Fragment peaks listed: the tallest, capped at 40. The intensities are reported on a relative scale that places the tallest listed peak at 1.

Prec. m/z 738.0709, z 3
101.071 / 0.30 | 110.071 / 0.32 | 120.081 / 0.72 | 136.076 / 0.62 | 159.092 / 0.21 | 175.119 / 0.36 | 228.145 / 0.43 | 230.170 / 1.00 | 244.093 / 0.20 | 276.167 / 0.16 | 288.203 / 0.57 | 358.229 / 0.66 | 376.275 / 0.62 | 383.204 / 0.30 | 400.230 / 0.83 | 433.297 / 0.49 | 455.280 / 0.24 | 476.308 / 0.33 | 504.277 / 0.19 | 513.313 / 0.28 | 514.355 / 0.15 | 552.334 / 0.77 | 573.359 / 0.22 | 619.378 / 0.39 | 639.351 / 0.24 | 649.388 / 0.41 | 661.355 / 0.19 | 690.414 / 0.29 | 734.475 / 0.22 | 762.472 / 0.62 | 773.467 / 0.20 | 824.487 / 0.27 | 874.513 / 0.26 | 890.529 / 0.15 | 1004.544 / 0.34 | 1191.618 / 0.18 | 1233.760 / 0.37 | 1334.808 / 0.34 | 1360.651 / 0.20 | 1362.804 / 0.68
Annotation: y1 (376.28); y2 (433.30); y3 (619.38); y4 (690.41); b2 (476.31); b3 (573.36); b7 (1004.54); immonium Q (101.07); immonium F (120.08); immonium Y (136.08); immonium W (159.09); cleaved tag (230.17)
Best hit: [TMT6plex]-VFPLSC[Carbamidomethyl]AVQQYAWGK[TMT6plex]
Estimated confidence: 99%
Formula: C98[13C]8H160N22[15N]2O25S
Intensity explained: 36%
Bond coverage: 7 of 14
Protein match: Mannose-6-phosphate isomerase (MPI, P34949)
Location: 6-20
Species: Homo sapiens
Observed mass: 2211.191 Da

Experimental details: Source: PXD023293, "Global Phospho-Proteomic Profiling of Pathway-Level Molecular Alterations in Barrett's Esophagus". The sample was taken from Homo sapiens. Digestion: trypsin. The mass spectrometer was Q Exactive HF-X. Fragment peaks have been charge-reduced to 1+ wherever their charge could be determined.